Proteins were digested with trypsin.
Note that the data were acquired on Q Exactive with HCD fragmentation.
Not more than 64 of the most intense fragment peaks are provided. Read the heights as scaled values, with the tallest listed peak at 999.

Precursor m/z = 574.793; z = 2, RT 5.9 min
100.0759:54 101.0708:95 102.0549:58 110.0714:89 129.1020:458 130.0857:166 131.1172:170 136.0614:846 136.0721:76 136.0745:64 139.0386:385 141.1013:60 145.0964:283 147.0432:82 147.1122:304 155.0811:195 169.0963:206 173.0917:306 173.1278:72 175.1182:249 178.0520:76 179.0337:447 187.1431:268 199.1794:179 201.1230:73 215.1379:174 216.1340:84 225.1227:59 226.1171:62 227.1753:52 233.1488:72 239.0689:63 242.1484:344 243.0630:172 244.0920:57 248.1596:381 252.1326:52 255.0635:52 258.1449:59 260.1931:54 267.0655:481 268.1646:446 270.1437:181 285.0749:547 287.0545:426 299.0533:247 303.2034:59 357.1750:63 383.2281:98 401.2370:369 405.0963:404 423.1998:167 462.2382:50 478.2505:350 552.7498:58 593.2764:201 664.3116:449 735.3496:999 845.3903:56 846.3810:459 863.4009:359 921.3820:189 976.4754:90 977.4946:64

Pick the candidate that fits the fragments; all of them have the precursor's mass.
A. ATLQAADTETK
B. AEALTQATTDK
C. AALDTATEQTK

Pick A, ATLQAADTETK. Count of matched b and y ions: 8 for A, 1 for B and 2 for C.

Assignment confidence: confident
Ions assigned: 101.0708 is immonium Q; 102.0549 is immonium E; 129.1020 is y_1-H2O; 130.0857 is y_1-NH3; 145.0964 is a_2; 147.1122 is y_1; 155.0811 is b_2-H2O; 173.0917 is b_2; 248.1596 is y_2; 268.1646 is b_3-H2O; 423.1998 is y_8-H2O++; 478.2505 is y_4; 593.2764 is y_5; 664.3116 is y_6; 735.3496 is y_7; 845.3903 is y_8-H2O; 846.3810 is y_8-NH3; 863.4009 is y_8